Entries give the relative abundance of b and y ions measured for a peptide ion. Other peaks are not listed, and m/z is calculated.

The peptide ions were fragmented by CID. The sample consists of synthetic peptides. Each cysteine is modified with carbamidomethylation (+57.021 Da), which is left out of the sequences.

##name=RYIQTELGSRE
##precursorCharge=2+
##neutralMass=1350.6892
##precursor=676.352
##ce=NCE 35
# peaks
320.172 | 54 "b_2" / 433.256 | 108 "b_3" / 448.215 | 135 "y_4" /
524.775 | 27 "b_9++" / 561.314 | 999 "b_4" / 598.301 | 81 "y_10++" /
602.825 | 945 "b_10++" / 662.362 | 108 "b_5" / 690.342 | 54 "y_6" /
791.405 | 918 "b_6" / 904.489 | 324 "b_7" / 919.448 | 81 "y_8" /
961.510 | 162 "b_8" / 1032.532 | 189 "y_9" / 1048.542 | 162 "b_9" /
1195.595 | 243 "y_10"

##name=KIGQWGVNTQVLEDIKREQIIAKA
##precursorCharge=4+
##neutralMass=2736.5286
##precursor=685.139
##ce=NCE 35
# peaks
218.150 | 20 "y_2" / 242.186 | 20 "b_2" / 289.187 | 30 "y_3" /
299.208 | 20 "b_3" / 385.221 | 10 "b_7++" / 390.584 | 30 "y_10+++" /
402.271 | 20 "y_4" / 427.266 | 70 "b_4" / 428.926 | 40 "y_11+++" /
442.243 | 20 "b_8++" / 464.782 | 40 "y_8++" / 471.940 | 40 "y_12+++" /
492.767 | 150 "b_9++" / 509.635 | 120 "y_13+++" / 515.355 | 30 "y_5" /
528.830 | 60 "y_9++" / 542.658 | 150 "y_14+++" / 556.796 | 70 "b_10++" /
585.372 | 120 "y_10++" / 604.000 | 20 "b_16+++" / 606.330 | 110 "b_11++" /
613.346 | 150 "b_5" / 619.026 | 110 "y_16+++" / 642.885 | 140 "y_11++" /
643.414 | 170 "y_6" / 656.034 | 140 "b_17+++" / 657.041 | 260 "y_17+++" /
662.872 | 70 "b_12++" / 670.367 | 160 "b_6" / 690.064 | 10 "y_18+++" /
699.048 | 50 "b_18+++" / 707.407 | 320 "y_12++" / 709.071 | 160 "y_19+++" /
727.394 | 30 "b_13++" / 741.734 | 30 "b_19+++" / 763.949 | 999 "y_13++" /
769.436 | 370 "b_7" / 771.097 | 170 "y_20+++" / 772.456 | 70 "y_7" /
779.429 | 30 "b_20+++" / 784.907 | 50 "b_14++" / 813.483 | 869 "y_14++" /
832.790 | 70 "y_22+++" / 840.803 | 40 "b_22+++" / 841.449 | 170 "b_15++" /
870.485 | 90 "y_23+++" / 877.512 | 320 "y_15++" / 883.478 | 370 "b_8" /
905.497 | 20 "b_16++" / 928.036 | 80 "y_16++" / 928.557 | 230 "y_8" /
983.547 | 30 "b_17++" / 984.526 | 130 "b_9" / 1034.592 | 40 "y_18++" /
1048.068 | 10 "b_18++" / 1056.652 | 10 "y_9" / 1063.102 | 80 "y_19++" /
1112.585 | 60 "b_10" / 1156.142 | 10 "y_20++" / 1169.736 | 10 "y_10" /
1211.653 | 40 "b_11"

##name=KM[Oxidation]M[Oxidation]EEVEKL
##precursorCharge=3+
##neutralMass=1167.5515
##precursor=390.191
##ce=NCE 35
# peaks
132.102 | 20 "y_1" / 195.123 | 10 "y_3++" / 212.090 | 50 "b_3++" /
244.658 | 210 "y_4++" / 260.197 | 70 "y_2" / 276.138 | 180 "b_2" /
309.179 | 150 "y_5++" / 341.133 | 919 "b_5++" / 373.700 | 60 "y_6++" /
423.173 | 70 "b_3" / 447.218 | 50 "y_7++" / 455.188 | 20 "b_7++" /
488.308 | 999 "y_4" / 519.236 | 60 "b_8++" / 520.736 | 40 "y_8++" /
552.216 | 160 "b_4" / 617.350 | 60 "y_5" / 681.258 | 240 "b_5" /
909.369 | 20 "b_7"

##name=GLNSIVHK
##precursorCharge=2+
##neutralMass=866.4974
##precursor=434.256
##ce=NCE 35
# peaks
147.113 | 130 "y_1" / 171.113 | 240 "b_2" / 248.666 | 30 "y_4++" /
284.172 | 210 "y_2" / 285.156 | 80 "b_3" / 349.203 | 619 "y_6++" /
372.188 | 90 "b_4" / 383.240 | 340 "y_3" / 405.745 | 170 "y_7++" /
485.272 | 80 "b_5" / 496.324 | 210 "y_4" / 583.356 | 440 "y_5" /
584.340 | 210 "b_6" / 697.399 | 999 "y_6" / 721.399 | 410 "b_7"

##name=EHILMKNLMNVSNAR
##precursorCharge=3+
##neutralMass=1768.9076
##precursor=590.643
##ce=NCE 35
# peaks
246.156 | 20 "y_2" / 267.109 | 140 "b_2" / 312.662 | 20 "b_5++" /
330.675 | 50 "y_6++" / 360.199 | 90 "y_3" / 380.193 | 160 "b_3" /
396.195 | 50 "y_7++" / 433.731 | 20 "b_7++" / 447.231 | 709 "y_4" /
452.737 | 30 "y_8++" / 490.273 | 80 "b_8++" / 493.277 | 70 "b_4" /
509.759 | 40 "y_9++" / 546.299 | 460 "y_5" / 555.794 | 180 "b_9++" /
573.806 | 569 "y_10++" / 612.815 | 60 "b_10++" / 624.317 | 100 "b_5" /
639.326 | 290 "y_11++" / 660.342 | 669 "y_6" / 662.349 | 160 "b_11++" /
695.868 | 829 "y_12++" / 705.865 | 20 "b_12++" / 752.412 | 999 "b_6" /
762.887 | 30 "b_13++" / 791.383 | 190 "y_7" / 820.940 | 20 "y_14++" /
866.455 | 20 "b_7" / 904.467 | 30 "y_8" / 979.539 | 20 "b_8" /
1018.510 | 40 "y_9" / 1110.580 | 10 "b_9"

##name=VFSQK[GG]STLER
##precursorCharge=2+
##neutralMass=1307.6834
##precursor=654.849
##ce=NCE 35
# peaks
247.144 | 50 "b_2" / 304.162 | 90 "y_2" / 334.176 | 20 "b_3" /
417.246 | 70 "y_3" / 424.235 | 20 "y_6++" / 446.730 | 20 "b_7++" /
462.235 | 50 "b_4" / 488.265 | 60 "y_7++" / 503.272 | 30 "b_8++" /
518.293 | 150 "y_4" / 531.781 | 999 "y_8++" / 567.793 | 30 "b_9++" /
605.325 | 609 "y_5" / 704.373 | 190 "b_5" / 791.405 | 50 "b_6" /
847.463 | 220 "y_6" / 892.452 | 30 "b_7" / 975.522 | 70 "y_7" /
1005.536 | 60 "b_8" / 1062.554 | 300 "y_8" / 1134.579 | 100 "b_9"

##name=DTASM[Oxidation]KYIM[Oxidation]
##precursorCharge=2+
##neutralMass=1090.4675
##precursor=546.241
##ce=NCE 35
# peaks
166.053 | 284 "y_1" / 217.082 | 147 "b_2" / 279.137 | 263 "y_2" /
288.119 | 63 "b_3" / 359.169 | 63 "y_5++" / 375.151 | 84 "b_4" /
402.685 | 53 "y_6++" / 407.176 | 21 "b_7++" / 438.204 | 620 "y_7++" /
442.201 | 53 "y_3" / 463.718 | 42 "b_8++" / 488.728 | 74 "y_8++" /
522.186 | 74 "b_5" / 570.296 | 168 "y_4" / 650.281 | 42 "b_6" /
717.331 | 231 "y_5" / 804.363 | 599 "y_6" / 813.345 | 294 "b_7" /
875.400 | 400 "y_7" / 926.429 | 999 "b_8"

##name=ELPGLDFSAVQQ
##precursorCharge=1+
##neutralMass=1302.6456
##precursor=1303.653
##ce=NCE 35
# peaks
532.273 | 20 "y_5" / 679.341 | 50 "y_6" / 772.388 | 40 "b_7" /
794.368 | 20 "y_7" / 859.420 | 30 "b_8" / 930.457 | 160 "b_9" /
1029.525 | 569 "b_10" / 1061.526 | 999 "y_10" / 1157.584 | 340 "b_11" /
1174.610 | 10 "y_11"